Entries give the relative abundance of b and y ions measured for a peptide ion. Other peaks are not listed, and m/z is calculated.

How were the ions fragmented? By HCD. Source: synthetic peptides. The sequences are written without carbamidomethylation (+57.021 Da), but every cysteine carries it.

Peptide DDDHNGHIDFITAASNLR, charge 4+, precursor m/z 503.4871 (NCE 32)
175.119 ; intensité 242 y1
231.061 ; intensité 19 b2
245.143 ; intensité 69 y4^2
280.661 ; intensité 38 y5^2
288.203 ; intensité 483 y2
316.180 ; intensité 46 y6^2
346.088 ; intensité 16 b3
396.139 ; intensité 72 b7^2
402.246 ; intensité 167 y3
452.681 ; intensité 42 b8^2
472.253 ; intensité 140 y13^3
483.147 ; intensité 19 b4
489.278 ; intensité 728 y4
510.194 ; intensité 949 b9^2
560.315 ; intensité 599 y5
583.729 ; intensité 999 b10^2
597.190 ; intensité 4 b5
631.352 ; intensité 388 y6
640.271 ; intensité 176 b11^2
726.313 ; intensité 39 b13^2
732.400 ; intensité 104 y7
791.270 ; intensité 77 b7
833.426 ; intensité 4 y15^2
904.354 ; intensité 52 b8
1019.381 ; intensité 35 b9
1166.450 ; intensité 53 b10
1279.534 ; intensité 34 b11

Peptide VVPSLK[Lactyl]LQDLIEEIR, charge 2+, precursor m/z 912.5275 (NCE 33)
175.119 ; intensité 219 y1
199.144 ; intensité 76 b2
288.203 ; intensité 220 y2
296.197 ; intensité 27 b3
383.229 ; intensité 29 b4
417.246 ; intensité 122 y3
496.313 ; intensité 24 b5
546.288 ; intensité 213 y4
659.372 ; intensité 167 y5
664.875 ; intensité 23 y10^2
696.429 ; intensité 16 b6
721.417 ; intensité 52 y11^2
772.456 ; intensité 301 y6
813.459 ; intensité 515 y13^2
862.993 ; intensité 24 y14^2
887.483 ; intensité 390 y7
1015.542 ; intensité 782 y8
1128.626 ; intensité 999 y9
1328.742 ; intensité 584 y10
1441.826 ; intensité 158 y11
1528.858 ; intensité 195 y12
1625.911 ; intensité 327 y13

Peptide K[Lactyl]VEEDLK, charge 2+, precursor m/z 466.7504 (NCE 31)
147.113 ; intensité 775 y1
260.197 ; intensité 886 y2
300.192 ; intensité 404 b2
337.156 ; intensité 24 b5^2
375.224 ; intensité 128 y3
429.234 ; intensité 154 b3
504.266 ; intensité 160 y4
558.277 ; intensité 102 b4
633.309 ; intensité 999 y5
673.304 ; intensité 202 b5
732.377 ; intensité 427 y6
786.388 ; intensité 14 b6

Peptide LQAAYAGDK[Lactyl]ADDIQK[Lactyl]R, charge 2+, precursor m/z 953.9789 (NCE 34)
175.119 ; intensité 397 y1
242.150 ; intensité 999 b2
313.187 ; intensité 873 b3
375.235 ; intensité 159 y2
384.224 ; intensité 197 b4
503.294 ; intensité 134 y3
616.378 ; intensité 400 y4
731.405 ; intensité 369 y5
846.432 ; intensité 271 y6
917.469 ; intensité 433 y7
1117.585 ; intensité 363 y8
1232.612 ; intensité 107 y9
1289.633 ; intensité 585 y10
1360.670 ; intensité 446 y11
1523.734 ; intensité 171 y12
1594.771 ; intensité 110 y13

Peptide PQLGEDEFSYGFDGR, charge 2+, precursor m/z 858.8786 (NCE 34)
175.119 ; intensité 514 y1
226.119 ; intensité 999 b2
232.140 ; intensité 657 y2
339.203 ; intensité 154 b3
347.167 ; intensité 87 y3
396.224 ; intensité 55 b4
551.257 ; intensité 199 y5
640.294 ; intensité 49 b6
714.321 ; intensité 102 y6
801.353 ; intensité 293 y7
948.421 ; intensité 318 y8
1077.464 ; intensité 328 y9
1192.491 ; intensité 307 y10
1321.533 ; intensité 121 y11
1378.555 ; intensité 715 y12
1491.639 ; intensité 689 y13

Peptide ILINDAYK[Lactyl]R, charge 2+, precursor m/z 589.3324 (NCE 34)
175.119 ; intensité 154 y1
227.175 ; intensité 551 b2
340.259 ; intensité 18 b3
375.235 ; intensité 76 y2
538.298 ; intensité 128 y3
569.329 ; intensité 8 b5
609.336 ; intensité 372 y4
724.362 ; intensité 324 y5
838.405 ; intensité 970 y6
951.489 ; intensité 999 y7
1064.573 ; intensité 222 y8

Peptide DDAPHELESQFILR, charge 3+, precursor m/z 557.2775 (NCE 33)
175.119 ; intensité 331 y1
231.061 ; intensité 414 b2
274.681 ; intensité 34 y4^2
288.203 ; intensité 297 y2
302.098 ; intensité 212 b3
389.672 ; intensité 20 b7^2
401.287 ; intensité 466 y3
454.193 ; intensité 33 b8^2
536.210 ; intensité 62 b5
548.355 ; intensité 999 y4
636.341 ; intensité 182 y10^2
665.253 ; intensité 227 b6
676.414 ; intensité 180 y5
684.867 ; intensité 67 y11^2
763.446 ; intensité 256 y6
778.337 ; intensité 192 b7
892.489 ; intensité 95 y7
907.379 ; intensité 217 b8
994.411 ; intensité 52 b9
1005.573 ; intensité 154 y8
1122.470 ; intensité 49 b10
1134.615 ; intensité 151 y9
1271.674 ; intensité 38 y10

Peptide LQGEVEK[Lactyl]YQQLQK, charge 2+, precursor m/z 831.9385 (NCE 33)
147.113 ; intensité 427 y1
242.150 ; intensité 999 b2
275.171 ; intensité 213 y2
299.171 ; intensité 367 b3
388.255 ; intensité 310 y3
428.214 ; intensité 232 b4
510.256 ; intensité 76 b8^2
516.314 ; intensité 322 y4
527.282 ; intensité 79 b5
638.314 ; intensité 47 b10^2
644.373 ; intensité 383 y5
807.436 ; intensité 712 y6
856.441 ; intensité 67 b7
1007.552 ; intensité 524 y7
1136.595 ; intensité 641 y8
1147.563 ; intensité 79 b9
1235.663 ; intensité 461 y9
1275.622 ; intensité 51 b10
1364.706 ; intensité 102 y10
1421.727 ; intensité 806 y11

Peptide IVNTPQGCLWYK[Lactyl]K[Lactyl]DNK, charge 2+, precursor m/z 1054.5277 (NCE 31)
147.113 ; intensité 117 y1
213.160 ; intensité 541 b2
261.156 ; intensité 525 y2
327.203 ; intensité 999 b3
376.183 ; intensité 472 y3
428.250 ; intensité 908 b4
525.303 ; intensité 187 b5
576.299 ; intensité 554 y4
776.415 ; intensité 228 y5
866.940 ; intensité 321 b13^2
891.430 ; intensité 108 y13^2
939.478 ; intensité 435 y6
948.451 ; intensité 124 y14^2
1125.557 ; intensité 373 y7
1455.694 ; intensité 88 y10

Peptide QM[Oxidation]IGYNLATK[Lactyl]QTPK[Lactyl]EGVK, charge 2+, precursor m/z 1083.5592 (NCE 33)
147.113 ; intensité 188 y1
276.101 ; intensité 352 b2
303.203 ; intensité 179 y3
432.245 ; intensité 160 y4
729.414 ; intensité 999 y6
830.462 ; intensité 337 y7
958.520 ; intensité 187 y8
1019.530 ; intensité 436 y17^2
1158.636 ; intensité 214 y9
1259.684 ; intensité 285 y10
1330.721 ; intensité 385 y11
1443.805 ; intensité 130 y12
1557.848 ; intensité 151 y13
1777.933 ; intensité 65 y15

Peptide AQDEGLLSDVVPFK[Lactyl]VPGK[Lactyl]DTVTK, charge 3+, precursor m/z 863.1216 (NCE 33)
147.113 ; intensité 34 y1
200.103 ; intensité 40 b2
248.160 ; intensité 50 y2
315.130 ; intensité 29 b3
347.229 ; intensité 16 y3
444.173 ; intensité 15 b4
448.277 ; intensité 60 y4
459.251 ; intensité 242 y8^2
501.194 ; intensité 9 b5
508.785 ; intensité 20 y9^2
563.304 ; intensité 37 y5
614.278 ; intensité 75 b6
727.362 ; intensité 38 b7
730.903 ; intensité 71 y12^2
763.420 ; intensité 22 y6
780.438 ; intensité 12 y13^2
814.394 ; intensité 17 b8
820.441 ; intensité 77 y7
917.494 ; intensité 999 y8
929.421 ; intensité 84 b9
1016.562 ; intensité 180 y9
1028.490 ; intensité 79 b10
1127.558 ; intensité 73 b11
1216.678 ; intensité 53 y10
1363.747 ; intensité 22 y11
1371.679 ; intensité 14 b13
1460.800 ; intensité 152 y12
1571.795 ; intensité 7 b14

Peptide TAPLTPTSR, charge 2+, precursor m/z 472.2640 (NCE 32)
173.092 ; intensité 206 b2
175.119 ; intensité 296 y1
230.629 ; intensité 41 y4^2
262.151 ; intensité 21 y2
270.145 ; intensité 29 b3
281.153 ; intensité 31 y5^2
383.229 ; intensité 15 b4
386.222 ; intensité 999 y7^2
421.740 ; intensité 18 y8^2
460.251 ; intensité 750 y4
484.277 ; intensité 3 b5
561.299 ; intensité 770 y5
581.329 ; intensité 4 b6
674.383 ; intensité 340 y6
771.436 ; intensité 534 y7

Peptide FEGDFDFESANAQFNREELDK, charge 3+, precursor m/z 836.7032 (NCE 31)
147.113 ; intensité 362 y1
262.140 ; intensité 293 y2
277.118 ; intensité 999 b2
334.140 ; intensité 223 b3
375.224 ; intensité 104 y3
449.167 ; intensité 160 b4
504.266 ; intensité 178 y4
633.309 ; intensité 247 y5
682.334 ; intensité 126 y11^2
711.262 ; intensité 80 b6
717.852 ; intensité 80 y12^2
761.368 ; intensité 343 y13^2
789.410 ; intensité 20 y6
825.890 ; intensité 298 y14^2
858.330 ; intensité 22 b7
899.424 ; intensité 411 y15^2
903.453 ; intensité 147 y7
938.400 ; intensité 20 b16^2
956.937 ; intensité 486 y16^2
1030.471 ; intensité 125 y17^2
1050.521 ; intensité 84 y8
1087.985 ; intensité 66 y18^2
1116.496 ; intensité 780 y19^2
1178.580 ; intensité 46 y9
1181.017 ; intensité 69 y20^2
1181.498 ; intensité 56 b20^2
1249.617 ; intensité 88 y10
1259.485 ; intensité 14 b11
1330.522 ; intensité 16 b12
1363.660 ; intensité 177 y11
1434.697 ; intensité 22 y12
1521.729 ; intensité 102 y13
1650.772 ; intensité 39 y14